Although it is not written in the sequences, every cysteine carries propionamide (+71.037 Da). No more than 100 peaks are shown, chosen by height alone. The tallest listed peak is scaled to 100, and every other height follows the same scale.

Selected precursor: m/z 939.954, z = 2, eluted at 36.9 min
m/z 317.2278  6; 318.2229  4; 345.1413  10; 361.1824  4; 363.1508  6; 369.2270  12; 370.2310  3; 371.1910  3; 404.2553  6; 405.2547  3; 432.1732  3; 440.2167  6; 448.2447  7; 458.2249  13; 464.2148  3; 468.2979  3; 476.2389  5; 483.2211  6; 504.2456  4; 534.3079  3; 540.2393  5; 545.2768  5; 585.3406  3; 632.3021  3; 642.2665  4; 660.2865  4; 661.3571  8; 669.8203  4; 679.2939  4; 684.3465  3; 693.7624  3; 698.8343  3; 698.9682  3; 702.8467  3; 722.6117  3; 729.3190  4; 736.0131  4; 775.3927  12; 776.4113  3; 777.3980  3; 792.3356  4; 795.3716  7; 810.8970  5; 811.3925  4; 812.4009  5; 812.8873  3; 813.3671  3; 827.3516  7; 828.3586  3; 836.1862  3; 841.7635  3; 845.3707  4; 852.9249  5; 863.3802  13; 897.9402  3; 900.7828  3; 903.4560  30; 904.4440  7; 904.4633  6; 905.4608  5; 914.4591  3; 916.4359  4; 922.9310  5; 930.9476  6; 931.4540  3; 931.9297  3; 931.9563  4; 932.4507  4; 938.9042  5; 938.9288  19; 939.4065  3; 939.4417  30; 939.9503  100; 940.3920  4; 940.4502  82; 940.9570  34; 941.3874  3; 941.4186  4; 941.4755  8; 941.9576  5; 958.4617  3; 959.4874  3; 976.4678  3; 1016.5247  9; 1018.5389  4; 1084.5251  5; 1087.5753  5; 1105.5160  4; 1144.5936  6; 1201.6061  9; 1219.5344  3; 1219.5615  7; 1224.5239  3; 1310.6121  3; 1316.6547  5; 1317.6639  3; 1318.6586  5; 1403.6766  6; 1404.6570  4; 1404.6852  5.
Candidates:
1. SSTSLSN[Deamidated]GGAIQNQESGIK (near certain, 99%)
Modifications: deamidation on N7
Molecular formula: C75H127N23O33
Bond coverage: 12 of 18
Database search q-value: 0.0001
Species: Homo sapiens
Annotated peaks: b4-H2O (345.1413); b4 (363.1508); y4 (404.2553); y4 iso1 (405.2547); b5-H2O (458.2249); b5 (476.2389); b7-H2O (660.2865); y6 (661.3571); y7 (775.3927); b9 (792.3356); b10-H2O (845.3707); y17²⁺ (852.9249); b10 (863.3802); y8 (903.4560); y8 iso1 (904.4633); y8 iso2 (905.4608); p-H2O²⁺ (930.9476); p-H2O²⁺ iso1 (931.4540); p-H2O²⁺ iso2 (931.9563); p-H2O²⁺ iso3 (932.4507); p²⁺ (939.9503); p²⁺ iso1 (940.4502); p²⁺ iso2 (940.9570); b11-H2O (958.4617); b11 (976.4678); y9 (1016.5247); y10 (1087.5753); y11 (1144.5936); y12 (1201.6061); y13 (1316.6547); y13 iso1 (1317.6639); y14 (1403.6766); y14 iso1 (1404.6852)

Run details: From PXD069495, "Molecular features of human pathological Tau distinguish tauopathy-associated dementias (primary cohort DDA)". Organism of origin: Homo sapiens. Proteins were digested with trypsin. Instrument for these spectra: timsTOF Pro.